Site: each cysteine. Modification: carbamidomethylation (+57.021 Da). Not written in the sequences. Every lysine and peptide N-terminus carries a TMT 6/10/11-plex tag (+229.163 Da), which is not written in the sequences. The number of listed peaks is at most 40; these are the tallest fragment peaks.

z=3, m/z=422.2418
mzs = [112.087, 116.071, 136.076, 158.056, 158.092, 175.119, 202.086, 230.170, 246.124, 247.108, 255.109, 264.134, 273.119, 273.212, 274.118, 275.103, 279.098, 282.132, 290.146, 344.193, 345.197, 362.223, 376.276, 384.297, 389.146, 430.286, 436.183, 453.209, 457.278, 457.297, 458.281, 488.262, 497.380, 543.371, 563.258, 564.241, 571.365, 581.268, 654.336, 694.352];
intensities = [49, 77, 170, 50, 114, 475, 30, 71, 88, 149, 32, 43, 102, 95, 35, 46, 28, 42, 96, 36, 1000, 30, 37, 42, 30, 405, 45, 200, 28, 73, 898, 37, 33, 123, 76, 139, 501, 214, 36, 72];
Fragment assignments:
b1	345.197
b2	458.281
b3	571.365
y1	175.119
a2	430.286
y4	581.268
y3	453.209
Imm-Y	136.076
y4-NH3	564.241
a3	543.371
y1-NH3	158.092
y2-NH3	273.119
y2	290.146
y4-H2O	563.258
y5	694.352
intact tag	230.170
Imm-R-NH3	112.087
y3-NH3	436.183
y4-H2O^2	282.132
YD internal	279.098
Sequence: DILIQYDR, 0.99
Modifications: only the fixed ones; Calculated monoisotopic mass: 1263.7026 Da; Protein: Small ribosomal subunit protein uS9 (RPS16, P62249); Position in protein: 110-117; Protein's organism: Homo sapiens; Stretches of unproven order: none

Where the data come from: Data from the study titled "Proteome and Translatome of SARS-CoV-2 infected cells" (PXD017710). In terms of species, the sample is from Homo sapiens. The sample: run type: fraction series; material: cells; fraction: 3. Peptides were produced with trypsin as the protease. The measurements used Q Exactive HF as the mass spectrometer and HCD for fragmentation.